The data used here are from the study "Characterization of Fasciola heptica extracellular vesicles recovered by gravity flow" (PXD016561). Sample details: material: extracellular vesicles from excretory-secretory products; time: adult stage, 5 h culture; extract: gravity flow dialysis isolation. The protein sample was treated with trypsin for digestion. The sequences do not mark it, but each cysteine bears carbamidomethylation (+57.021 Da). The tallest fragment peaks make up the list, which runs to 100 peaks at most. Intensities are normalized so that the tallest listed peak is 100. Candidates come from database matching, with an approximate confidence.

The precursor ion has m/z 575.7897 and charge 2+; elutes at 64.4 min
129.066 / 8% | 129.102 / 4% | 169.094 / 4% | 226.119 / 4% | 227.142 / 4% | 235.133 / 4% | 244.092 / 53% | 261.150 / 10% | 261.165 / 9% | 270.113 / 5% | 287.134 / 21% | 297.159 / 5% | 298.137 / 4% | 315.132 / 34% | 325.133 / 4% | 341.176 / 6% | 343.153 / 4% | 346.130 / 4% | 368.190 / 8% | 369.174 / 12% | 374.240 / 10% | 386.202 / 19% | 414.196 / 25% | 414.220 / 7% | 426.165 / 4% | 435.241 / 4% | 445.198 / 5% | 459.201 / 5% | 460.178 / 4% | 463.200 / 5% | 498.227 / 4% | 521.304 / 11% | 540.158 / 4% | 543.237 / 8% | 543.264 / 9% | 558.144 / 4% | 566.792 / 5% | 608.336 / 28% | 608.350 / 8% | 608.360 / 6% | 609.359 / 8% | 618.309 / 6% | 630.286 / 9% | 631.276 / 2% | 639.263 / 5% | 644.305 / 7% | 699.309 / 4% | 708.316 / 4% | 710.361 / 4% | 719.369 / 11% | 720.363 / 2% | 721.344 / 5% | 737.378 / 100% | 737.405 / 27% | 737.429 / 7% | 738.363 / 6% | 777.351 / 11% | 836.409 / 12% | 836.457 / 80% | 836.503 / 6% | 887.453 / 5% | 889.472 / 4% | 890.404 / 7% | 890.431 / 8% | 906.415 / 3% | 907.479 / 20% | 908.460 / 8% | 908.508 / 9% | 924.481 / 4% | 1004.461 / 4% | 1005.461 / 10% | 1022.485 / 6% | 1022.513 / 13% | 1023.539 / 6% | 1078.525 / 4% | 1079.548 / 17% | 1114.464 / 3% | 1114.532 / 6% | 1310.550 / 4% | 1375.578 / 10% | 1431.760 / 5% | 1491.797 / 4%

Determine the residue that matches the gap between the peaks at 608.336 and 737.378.
Gap of 129.042 observed, consistent with residue mass 129.043 for glutamate (E).

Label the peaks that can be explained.
374.240: y3 +INK
521.304: y4 +F
608.336: y5 +S
737.378: y6 +E
836.457: y7 +V
907.479: y8 +A
1022.513: y9 +D
1079.548: y10 +G
129.066: b2 +AG
244.092: b3 +D
315.132: b4 +A
414.196: b5 +V
543.237: b6 +E
777.351: b8 +SF
890.431: b9 +I
1004.461: b10 +N
129.102: y1-H2O
719.369: y6-H2O
720.363: y6-NH3
889.472: y8-H2O
287.134: a4
386.202: a5
566.792: precursor-H2O²⁺

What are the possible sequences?
AGDAVESFINK
ID confidence: 0.99

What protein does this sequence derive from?
6-phosphogluconate dehydrogenase, decarboxylating (D915_006097, A0A4E0R825), residues 77 to 87.

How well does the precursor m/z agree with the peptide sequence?
The calculated m/z equals 575.7906; accordingly, the error equals -1.5 ppm.

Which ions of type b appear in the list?
b2, b3, b4, b5, b6, b8, b9 and b10.

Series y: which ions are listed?
y3, y4, y5, y6, y7, y8, y9 and y10.